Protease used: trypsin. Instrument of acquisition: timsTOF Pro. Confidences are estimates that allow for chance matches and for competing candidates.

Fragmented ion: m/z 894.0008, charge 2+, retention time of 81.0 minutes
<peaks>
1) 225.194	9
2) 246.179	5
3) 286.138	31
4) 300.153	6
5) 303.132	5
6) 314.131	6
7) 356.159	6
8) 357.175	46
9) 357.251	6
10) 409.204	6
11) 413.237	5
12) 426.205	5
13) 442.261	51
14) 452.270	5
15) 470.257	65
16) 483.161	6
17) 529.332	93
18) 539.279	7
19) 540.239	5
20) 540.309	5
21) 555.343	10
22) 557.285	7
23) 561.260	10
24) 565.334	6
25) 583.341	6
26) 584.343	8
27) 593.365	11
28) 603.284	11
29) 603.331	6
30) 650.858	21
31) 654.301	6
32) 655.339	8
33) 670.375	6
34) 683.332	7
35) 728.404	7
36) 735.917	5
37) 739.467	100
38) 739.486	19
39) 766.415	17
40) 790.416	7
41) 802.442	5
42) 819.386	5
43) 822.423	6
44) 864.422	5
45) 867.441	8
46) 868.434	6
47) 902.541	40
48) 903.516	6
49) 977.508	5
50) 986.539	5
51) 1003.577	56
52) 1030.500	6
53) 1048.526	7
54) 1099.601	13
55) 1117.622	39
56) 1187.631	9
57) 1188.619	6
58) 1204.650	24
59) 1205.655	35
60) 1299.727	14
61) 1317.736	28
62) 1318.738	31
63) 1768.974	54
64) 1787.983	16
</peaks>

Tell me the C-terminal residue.
Lysine [K].

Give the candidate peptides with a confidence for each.
  AIDGILSNTYPLPSVVK | 99%

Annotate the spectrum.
[(246.179, "y2"), (286.138, "internal-IDG"), (300.153, "b3"), (357.175, "b4"), (442.261, "a5"), (470.257, "b5"), (529.332, "y5"), (555.343, "a6"), (565.334, "b6-H2O"), (583.341, "b6"), (593.365, "internal-PLPSVV"), (650.858, "y12-NH3^2+"), (670.375, "b7"), (739.467, "y7"), (868.434, "b9-NH3"), (1003.577, "y9"), (1048.526, "b10"), (1099.601, "y10-H2O"), (1117.622, "y10"), (1187.631, "y11-NH3"), (1204.650, "y11"), (1205.655, "y11 iso1"), (1299.727, "y12-H2O"), (1317.736, "y12"), (1318.738, "y12 iso1")]

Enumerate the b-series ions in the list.
b3, b4, b5, b6, b7 and b10.

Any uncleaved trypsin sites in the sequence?
It has none.

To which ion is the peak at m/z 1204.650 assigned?
m/z 1204.650 = y11; the last 11 residues (SNTYPLPSVVK), charge 1+.

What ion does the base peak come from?
Ion: y7. m/z: 739.467. Corresponds to the last 7 residues (PLPSVVK), charge 1+.